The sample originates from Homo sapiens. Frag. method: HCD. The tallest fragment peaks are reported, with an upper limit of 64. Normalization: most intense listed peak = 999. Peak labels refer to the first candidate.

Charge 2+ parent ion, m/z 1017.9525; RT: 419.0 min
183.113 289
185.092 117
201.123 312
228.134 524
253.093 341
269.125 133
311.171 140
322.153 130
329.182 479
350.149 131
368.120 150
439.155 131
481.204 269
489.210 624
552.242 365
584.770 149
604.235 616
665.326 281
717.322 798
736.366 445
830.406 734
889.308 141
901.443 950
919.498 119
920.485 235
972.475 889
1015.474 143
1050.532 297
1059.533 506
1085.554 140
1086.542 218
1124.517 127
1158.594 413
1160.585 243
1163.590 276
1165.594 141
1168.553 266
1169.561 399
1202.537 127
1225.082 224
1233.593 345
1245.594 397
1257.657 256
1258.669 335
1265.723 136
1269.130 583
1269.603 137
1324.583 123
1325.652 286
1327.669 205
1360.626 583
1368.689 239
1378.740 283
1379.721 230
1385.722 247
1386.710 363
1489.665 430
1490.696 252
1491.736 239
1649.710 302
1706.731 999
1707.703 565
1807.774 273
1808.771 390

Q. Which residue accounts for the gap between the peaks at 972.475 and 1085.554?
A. That is a gap of 113.079, so it matches leucine or isoleucine (L/I) (residue mass 113.084).

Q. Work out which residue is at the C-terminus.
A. That is phenylalanine (F).

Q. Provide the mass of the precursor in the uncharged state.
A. Neutral mass = 2 × (m/z − 1.00728) = 2033.890 Da.

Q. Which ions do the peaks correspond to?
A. [(489.210, "y4"), (604.235, "y5"), (717.322, "y6"), (830.406, "y7"), (901.443, "y8"), (972.475, "y9"), (1085.554, "y10"), (1245.594, "y11"), (1360.626, "y12"), (1489.665, "y13"), (1649.710, "y14"), (1706.731, "y15"), (1807.774, "y16"), (228.134, "b3"), (329.182, "b4"), (311.171, "b4-18"), (183.113, "internal VT-18"), (201.123, "internal VT"), (253.093, "internal DH"), (368.120, "internal DHD"), (439.155, "internal DHDA"), (481.204, "internal LDHD"), (1808.771, "y16 13C")]

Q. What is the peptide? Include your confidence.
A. GAVTGC[+57.0215]EDC[+57.0215]LAALLDHDAF (very strong)

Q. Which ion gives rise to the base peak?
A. m/z 1706.731 is labelled y15, which refers to the last 15 residues (GCEDCLAALLDHDAF), charge 1+.

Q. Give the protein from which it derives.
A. Serine/threonine-protein phosphatase 6 regulatory ankyrin repeat subunit C (ANKRD52, Q8NB46), residues 728 to 746.